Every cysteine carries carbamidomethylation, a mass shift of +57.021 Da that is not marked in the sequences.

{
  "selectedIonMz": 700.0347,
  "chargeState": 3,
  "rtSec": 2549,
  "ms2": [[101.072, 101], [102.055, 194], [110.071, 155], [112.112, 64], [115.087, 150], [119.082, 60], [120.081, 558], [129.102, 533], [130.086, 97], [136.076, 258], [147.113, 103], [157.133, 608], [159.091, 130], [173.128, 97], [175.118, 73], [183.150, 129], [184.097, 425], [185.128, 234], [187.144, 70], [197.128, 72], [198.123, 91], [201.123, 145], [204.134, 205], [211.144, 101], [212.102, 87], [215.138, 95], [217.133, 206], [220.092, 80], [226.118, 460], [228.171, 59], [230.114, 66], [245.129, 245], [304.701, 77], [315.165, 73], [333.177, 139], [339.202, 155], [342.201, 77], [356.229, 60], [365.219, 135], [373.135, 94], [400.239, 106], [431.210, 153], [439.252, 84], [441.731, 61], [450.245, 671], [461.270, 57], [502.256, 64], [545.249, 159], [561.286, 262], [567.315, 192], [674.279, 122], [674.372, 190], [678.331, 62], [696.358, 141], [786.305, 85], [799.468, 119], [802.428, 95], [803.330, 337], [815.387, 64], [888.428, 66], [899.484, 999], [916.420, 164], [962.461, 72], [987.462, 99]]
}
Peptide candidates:
1. ALPFWNEEIVPQIK[Succinyl]EGK	high
Formula: C98H148N22O29; Precursor error: +1.9 ppm; Intensity explained: 72%; Species: Mus musculus
Matched peaks: 101.07 Imm-Q | 102.06 Imm-E | 120.08 Imm-F | 129.10 y1-H2O | 130.09 y1-NH3 | 147.11 y1 | 157.13 a2 | 159.09 Imm-W | 183.15 int LP-CO | 185.13 b2 | 197.13 int VP | 198.12 int PQ-CO | 204.13 y2 | 211.14 int LP | 217.13 int PF-CO | 226.12 int PQ | 245.13 int PF | 315.17 y3-H2O | 333.18 y3 | 339.20 int PQI | 342.20 int IK[Succinyl] | 373.14 int NEE | 431.21 int PFW | 439.25 int EIVP | 441.73 y7-NH3^2 | 450.25 y7^2 | 545.25 int PFWN | 561.29 y4 | 567.32 int PQIK[Succinyl] | 674.37 y5 | 696.36 int PQIK[Succinyl]E | 802.43 y6 | 803.33 int PFWNEE | 899.48 y7 | 987.46 b8

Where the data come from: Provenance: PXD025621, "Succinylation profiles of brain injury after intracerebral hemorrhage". Source species: Mus musculus. Conditions of this sample: strain: C57BL/6; material: brain tissue; treatment: sham (saline injection); time: 3 days after surgery; extract: succinyllysine-enriched peptides. Proteolytic enzyme: trypsin. Peptides were fragmented with HCD and the spectra were recorded on Q Exactive HF.